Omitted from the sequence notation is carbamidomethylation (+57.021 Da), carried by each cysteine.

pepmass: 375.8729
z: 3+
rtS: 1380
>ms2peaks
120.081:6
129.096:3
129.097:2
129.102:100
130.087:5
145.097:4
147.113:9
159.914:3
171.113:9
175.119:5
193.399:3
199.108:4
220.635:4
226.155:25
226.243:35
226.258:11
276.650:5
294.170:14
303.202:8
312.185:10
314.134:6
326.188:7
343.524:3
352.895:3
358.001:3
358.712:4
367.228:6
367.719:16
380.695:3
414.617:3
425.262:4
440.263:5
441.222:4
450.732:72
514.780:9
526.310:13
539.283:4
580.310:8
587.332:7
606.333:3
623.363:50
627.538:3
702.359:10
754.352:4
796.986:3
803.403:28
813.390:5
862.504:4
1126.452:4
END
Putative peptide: PKPTDFHGVK - 99%
Matched intensity: 57% | Backbone bonds with an ion: 8 of 9 | Observed mass: 1124.597 Da | Specificity: one end was not made by the enzyme | Residues the ladder does not order: G8-V9
Peak identities: 120.081 -> immonium F, 129.102 -> y1-H2O, 130.087 -> y1-NH3, 147.113 -> y1, 220.635 -> y4++, 226.155 -> b2, 294.170 -> y5++, 303.202 -> y3, 314.134 -> internal PTD, 343.524 -> y9+++, 440.263 -> y4, 441.222 -> internal FHGV, 450.732 -> y8++, 514.780 -> y9++, 539.283 -> b5, 587.332 -> y5, 702.359 -> y6, 803.403 -> y7

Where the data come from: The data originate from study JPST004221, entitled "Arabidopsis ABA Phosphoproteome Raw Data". Sample from Arabidopsis thaliana. Experimental condition: strain: Col-0; genotype: wild type; material: shoot; treatment: abscisic acid (ABA); dose: 50 µM; time: 90 min; extract: phosphopeptide enrichment (HAMMOC). Digested with trypsin. MS instrument: Q Exactive | fragmentation: HCD.